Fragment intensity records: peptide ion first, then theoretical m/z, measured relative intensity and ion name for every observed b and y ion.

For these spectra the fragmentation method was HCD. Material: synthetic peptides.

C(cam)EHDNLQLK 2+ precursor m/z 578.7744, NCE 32
#1 pk 897.352 23 "b7"
#2 pk 867.468 23 "y7"
#3 pk 769.293 26 "b6"
#4 pk 730.409 17 "y6"
#5 pk 434.238 79 "y7(2+)"
#6 pk 290.081 12 "b2"
#7 pk 260.197 47 "y2"
#8 pk 147.113 100 "y1"

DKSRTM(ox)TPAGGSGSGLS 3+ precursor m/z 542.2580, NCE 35
#1 pk 1118.526 2 "b11"
#2 pk 1061.504 3 "b10"
#3 pk 1004.483 5 "b9"
#4 pk 836.393 7 "b7"
#5 pk 760.362 7 "b16(2+)"
#6 pk 735.345 3 "b6"
#7 pk 703.820 64 "b15(2+)"
#8 pk 675.309 15 "b14(2+)"
#9 pk 631.793 23 "b13(2+)"
#10 pk 603.283 23 "b12(2+)"
#11 pk 564.262 2 "y7"
#12 pk 559.767 35 "b11(2+)"
#13 pk 531.256 16 "b10(2+)"
#14 pk 502.745 18 "b9(2+)"
#15 pk 487.262 3 "b4"
#16 pk 467.227 3 "b8(2+)"
#17 pk 418.700 8 "b7(2+)"
#18 pk 368.176 3 "b6(2+)"
#19 pk 363.187 1 "y4"
#20 pk 331.161 1 "b3"
#21 pk 276.155 2 "y3"
#22 pk 244.129 6 "b2"
#23 pk 219.134 23 "y2"
#24 pk 106.050 100 "y1"

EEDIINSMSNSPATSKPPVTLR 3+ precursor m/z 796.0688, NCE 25
#1 pk 1454.796 1 "y14"
#2 pk 1253.721 1 "y12"
#3 pk 1166.689 4 "y11"
#4 pk 1064.557 10 "y20(2+)"
#5 pk 1007.044 6 "y19(2+)"
#6 pk 998.599 1 "y9"
#7 pk 950.501 56 "y18(2+)"
#8 pk 897.552 2 "y8"
#9 pk 893.959 100 "y17(2+)"
#10 pk 836.938 39 "y16(2+)"
#11 pk 810.520 1 "y7"
#12 pk 801.362 2 "b7"
#13 pk 793.422 21 "y15(2+)"
#14 pk 727.902 27 "y14(2+)"
#15 pk 714.330 2 "b6"
#16 pk 684.386 7 "y13(2+)"
#17 pk 682.425 21 "y6"
#18 pk 627.364 7 "y12(2+)"
#19 pk 600.288 9 "b5"
#20 pk 585.372 2 "y5"
#21 pk 583.848 9 "y11(2+)"
#22 pk 499.803 2 "y9(2+)"
#23 pk 487.203 25 "b4"
#24 pk 449.279 1 "y8(2+)"
#25 pk 405.763 1 "y7(2+)"
#26 pk 389.251 2 "y3"
#27 pk 374.119 28 "b3"
#28 pk 341.716 2 "y6(2+)"
#29 pk 288.203 1 "y2"
#30 pk 259.092 7 "b2"
#31 pk 175.119 3 "y1"